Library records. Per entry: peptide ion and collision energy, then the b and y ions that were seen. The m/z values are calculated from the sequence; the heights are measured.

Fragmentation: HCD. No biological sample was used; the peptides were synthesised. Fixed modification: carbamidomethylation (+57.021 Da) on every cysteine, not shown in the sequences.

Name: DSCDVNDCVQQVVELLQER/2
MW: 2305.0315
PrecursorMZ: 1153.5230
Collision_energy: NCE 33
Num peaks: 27
175.1190 241 y(1)+
203.0663 100 b(2)+
304.1616 244 y(2)+
363.0969 229 b(3)+
432.2201 714 y(3)+
478.1238 636 b(4)+
545.3042 710 y(4)+
577.1923 311 b(5)+
658.3882 637 y(5)+
691.2352 79 b(6)+
787.4308 896 y(6)+
806.2621 111 b(7)+
886.4993 999 y(7)+
966.2928 82 b(8)+
985.5677 632 y(8)+
1065.3612 61 b(9)+
1113.6262 581 y(9)+
1193.4198 32 b(10)+
1241.6848 944 y(10)+
1321.4784 59 b(11)+
1340.7533 370 y(11)+
1420.5468 53 b(12)+
1500.7839 388 y(12)+
1615.8108 314 y(13)+
1729.8538 502 y(14)+
1828.9221 36 y(15)+
1943.9491 21 y(16)+

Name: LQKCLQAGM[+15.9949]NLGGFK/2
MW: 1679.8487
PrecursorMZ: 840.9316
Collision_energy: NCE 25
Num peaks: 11
147.1128 66 y(1)+
242.1499 351 b(2)+
530.2755 132 b(4)+
643.3596 87 b(5)+
720.3604 999 y(13)++
771.4182 248 b(6)+
784.3896 108 y(14)++
839.4080 270 y(8)+
910.4451 319 y(9)+
1151.5878 101 y(11)+
1311.6184 300 y(12)+

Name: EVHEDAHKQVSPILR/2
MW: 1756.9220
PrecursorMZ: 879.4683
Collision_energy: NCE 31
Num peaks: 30
175.1190 306 y(1)+
288.2030 72 y(2)+
366.1772 429 b(3)+
495.2198 186 b(4)+
498.3398 288 y(4)+
539.3300 17 y(9)++
574.8486 33 y(10)++
585.3719 437 y(5)+
610.2467 265 b(5)+
632.3621 64 y(11)++
679.3284 12 b(12)++
681.2839 303 b(6)+
684.4403 256 y(6)+
696.8834 138 y(12)++
765.4128 999 y(13)++
792.4125 20 b(14)++
812.4988 640 y(7)+
814.9470 194 y(14)++
818.3428 178 b(7)+
940.5938 535 y(8)+
946.4377 202 b(8)+
1074.4963 38 b(9)+
1077.6527 428 y(9)+
1148.6898 362 y(10)+
1173.5647 117 b(10)+
1260.5967 58 b(11)+
1263.7168 309 y(11)+
1392.7594 225 y(12)+
1529.8184 25 y(13)+
1583.8176 38 b(14)+

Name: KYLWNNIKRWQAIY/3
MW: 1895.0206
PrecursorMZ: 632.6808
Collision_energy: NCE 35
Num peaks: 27
182.0812 999 y(1)+
292.1656 122 b(2)+
295.1652 176 y(2)+
296.1681 39 b(4)++
366.2024 15 y(3)+
405.2496 161 b(3)+
410.2110 40 b(6)++
539.3138 23 y(8)++
591.3289 84 b(4)+
596.3353 25 y(9)++
608.8511 21 b(9)++
653.3568 154 y(10)++
701.8907 110 b(10)++
705.3719 68 b(5)+
746.3964 155 y(11)++
765.9200 166 b(11)++
801.4386 456 b(12)++
802.9384 227 y(12)++
819.4148 115 b(6)+
836.4413 94 y(6)+
857.9807 93 b(13)++
884.4701 153 y(13)++
932.4988 24 b(7)+
964.5363 154 y(7)+
1077.6204 33 y(8)+
1191.6633 27 y(9)+
1305.7062 32 y(10)+

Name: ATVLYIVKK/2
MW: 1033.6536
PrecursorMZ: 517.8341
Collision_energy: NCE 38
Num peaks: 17
147.1128 311 y(1)+
173.0921 643 b(2)+
272.1605 102 b(3)+
275.2078 999 y(2)+
325.7154 31 y(5)++
374.2762 696 y(3)+
382.2574 65 y(6)++
385.2445 77 b(4)+
431.7917 38 y(7)++
482.3155 18 y(8)++
487.3603 366 y(4)+
548.3079 19 b(5)+
650.4236 677 y(5)+
661.3920 4 b(6)+
763.5076 594 y(6)+
862.5760 219 y(7)+
963.6237 30 y(8)+

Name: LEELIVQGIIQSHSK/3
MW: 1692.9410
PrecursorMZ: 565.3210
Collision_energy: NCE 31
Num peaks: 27
147.1128 130 y(1)+
234.1448 61 y(2)+
243.1339 999 b(2)+
350.1928 67 y(6)++
371.2037 73 y(3)+
372.1765 386 b(3)+
406.7349 31 y(7)++
435.2456 42 y(8)++
458.2358 165 y(4)+
485.2606 278 b(4)+
499.2749 185 y(9)++
548.8091 299 y(10)++
586.2944 191 y(5)+
598.3447 124 b(5)+
605.3511 164 y(11)++
661.8932 91 y(12)++
697.4131 56 b(6)+
699.3784 480 y(6)+
726.4145 327 y(13)++
774.4250 137 b(14)++
790.9358 174 y(14)++
812.4625 80 y(7)+
869.4839 708 y(8)+
882.4931 93 b(8)+
997.5425 305 y(9)+
1096.6110 238 y(10)+
1209.6949 44 y(11)+

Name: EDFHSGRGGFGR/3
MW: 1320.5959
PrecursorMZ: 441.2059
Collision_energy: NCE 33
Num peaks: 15
175.1190 44 y(1)+
190.1080 8 y(3)++
232.1404 22 y(2)+
245.0768 61 b(2)+
325.1801 10 y(6)++
353.6908 156 y(7)++
379.2088 18 y(3)+
397.2068 999 y(8)++
436.2303 31 y(4)+
465.7363 508 y(9)++
493.2518 102 y(5)+
529.2042 5 b(4)+
539.2705 269 y(10)++
574.2494 9 b(11)++
596.7839 141 y(11)++

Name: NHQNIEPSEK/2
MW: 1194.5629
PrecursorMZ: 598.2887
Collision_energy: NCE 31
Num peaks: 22
147.1128 178 y(1)+
252.1091 879 b(2)+
276.1554 104 y(2)+
304.1510 6 b(5)++
363.1874 88 y(3)+
368.6723 6 b(6)++
380.1677 179 b(3)+
417.1987 6 b(7)++
460.2402 999 y(4)+
472.7378 11 y(8)++
494.2106 110 b(4)+
541.2673 371 y(9)++
589.2828 198 y(5)+
607.2947 141 b(5)+
702.3668 59 y(6)+
736.3373 250 b(6)+
816.4098 231 y(7)+
833.3900 5 b(7)+
920.4221 15 b(8)+
944.4683 256 y(8)+
1049.4647 26 b(9)+
1081.5272 4 y(9)+

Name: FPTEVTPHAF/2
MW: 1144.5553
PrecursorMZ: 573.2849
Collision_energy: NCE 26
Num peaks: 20
166.0863 480 y(1)+
237.1234 82 y(2)+
245.1284 180 b(2)+
346.1761 50 b(3)+
374.1823 70 y(3)+
451.2243 49 y(8)++
455.2269 465 b(8)++
471.2350 223 y(4)+
475.2187 75 b(4)+
490.7455 410 b(9)++
499.7507 999 y(9)++
572.2827 139 y(5)+
574.2871 64 b(5)+
671.3511 162 y(6)+
675.3348 60 b(6)+
772.3876 39 b(7)+
800.3937 129 y(7)+
901.4414 388 y(8)+
909.4465 69 b(8)+
998.4942 76 y(9)+

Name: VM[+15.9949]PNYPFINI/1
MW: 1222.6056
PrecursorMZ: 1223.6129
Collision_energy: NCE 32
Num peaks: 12
246.1448 106 y(2)+
247.1111 322 b(2)+
359.2289 170 y(3)+
458.2068 178 b(4)+
506.2973 37 y(4)+
603.3501 999 y(5)+
621.2701 372 b(5)+
718.3229 27 b(6)+
766.4134 264 y(6)+
865.3913 52 b(7)+
977.5091 307 y(8)+
978.4753 78 b(8)+

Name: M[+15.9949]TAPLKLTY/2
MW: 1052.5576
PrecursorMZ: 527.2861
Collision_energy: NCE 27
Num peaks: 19
182.0812 339 y(1)+
249.0903 830 b(2)+
283.1288 285 y(2)+
320.1275 247 b(3)+
329.6833 8 b(6)++
367.7260 230 y(6)++
386.2253 19 b(7)++
396.2129 17 y(3)+
403.2445 33 y(7)++
436.7491 93 b(8)++
524.3079 109 y(4)+
530.2643 37 b(5)+
637.3920 46 y(5)+
658.3593 25 b(6)+
734.4447 999 y(6)+
771.4433 162 b(7)+
805.4818 368 y(7)+
872.4910 122 b(8)+
906.5295 61 y(8)+

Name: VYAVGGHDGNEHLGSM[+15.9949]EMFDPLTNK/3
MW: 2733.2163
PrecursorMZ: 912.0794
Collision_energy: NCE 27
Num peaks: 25
147.1128 124 y(1)+
261.1557 181 y(2)+
263.1390 334 b(2)+
334.1761 426 b(3)+
362.2034 153 y(3)+
433.2445 93 b(4)+
547.2875 86 b(6)+
572.3402 999 y(5)+
618.7733 298 b(12)++
675.3153 181 b(13)++
747.3420 85 b(15)++
799.3734 123 b(8)+
818.3789 84 y(14)++
820.8597 85 b(16)++
1024.4354 93 b(19)++
1081.9490 533 b(20)++
1094.4753 70 y(19)++
1099.4803 136 b(11)+
1122.9861 74 y(20)++
1151.4968 381 y(21)++
1201.0310 117 y(22)++
1236.5392 172 b(12)+
1236.5496 172 y(23)++
1237.5413 285 b(23)++
1385.6075 117 y(12)+